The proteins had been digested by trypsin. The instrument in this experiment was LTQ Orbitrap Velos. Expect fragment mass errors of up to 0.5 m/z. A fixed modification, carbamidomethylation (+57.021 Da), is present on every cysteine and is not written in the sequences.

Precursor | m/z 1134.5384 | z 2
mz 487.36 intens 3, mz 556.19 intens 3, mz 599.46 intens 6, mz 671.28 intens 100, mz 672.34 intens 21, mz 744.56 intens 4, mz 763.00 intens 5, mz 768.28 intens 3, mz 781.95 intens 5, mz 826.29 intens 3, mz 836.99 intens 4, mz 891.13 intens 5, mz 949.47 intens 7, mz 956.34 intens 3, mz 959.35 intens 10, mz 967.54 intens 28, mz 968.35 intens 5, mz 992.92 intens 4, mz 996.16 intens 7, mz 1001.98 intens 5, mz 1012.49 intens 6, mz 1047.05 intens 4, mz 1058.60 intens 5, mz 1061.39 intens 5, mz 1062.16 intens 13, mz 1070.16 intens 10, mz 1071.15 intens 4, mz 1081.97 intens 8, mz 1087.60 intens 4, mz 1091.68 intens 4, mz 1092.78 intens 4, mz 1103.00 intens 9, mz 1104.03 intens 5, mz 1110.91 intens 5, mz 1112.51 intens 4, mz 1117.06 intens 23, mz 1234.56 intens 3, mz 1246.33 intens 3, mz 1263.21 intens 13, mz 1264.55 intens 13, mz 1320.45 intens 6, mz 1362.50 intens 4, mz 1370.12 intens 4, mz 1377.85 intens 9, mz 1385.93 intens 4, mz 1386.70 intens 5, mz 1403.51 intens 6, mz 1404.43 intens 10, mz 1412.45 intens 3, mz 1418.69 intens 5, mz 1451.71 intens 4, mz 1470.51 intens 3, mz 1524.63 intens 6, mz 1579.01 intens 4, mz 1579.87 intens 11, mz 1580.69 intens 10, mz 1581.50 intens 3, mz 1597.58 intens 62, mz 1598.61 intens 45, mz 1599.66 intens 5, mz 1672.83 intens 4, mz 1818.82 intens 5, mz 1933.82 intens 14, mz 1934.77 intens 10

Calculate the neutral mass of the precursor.
It comes to 2267.062 Da, via (m/z − 1.00728) × 2.

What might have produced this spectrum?
ALSQRDPPHNNFFFFDGMK (very high, 99%)

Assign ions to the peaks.
- b5, 556.19
- b6, 671.28
- b6 iso1, 672.34
- b7, 768.28
- b16^2, 967.54
- y11, 1403.51
- b13, 1524.63
- y13, 1597.58
- y13 iso1, 1598.61
- b15, 1818.82
- b16, 1933.82
- b16 iso1, 1934.77

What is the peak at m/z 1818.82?
The ion b15 gives the peak at m/z 1818.82; it corresponds to the first 15 residues (ALSQRDPPHNNFFFF), charge 1+.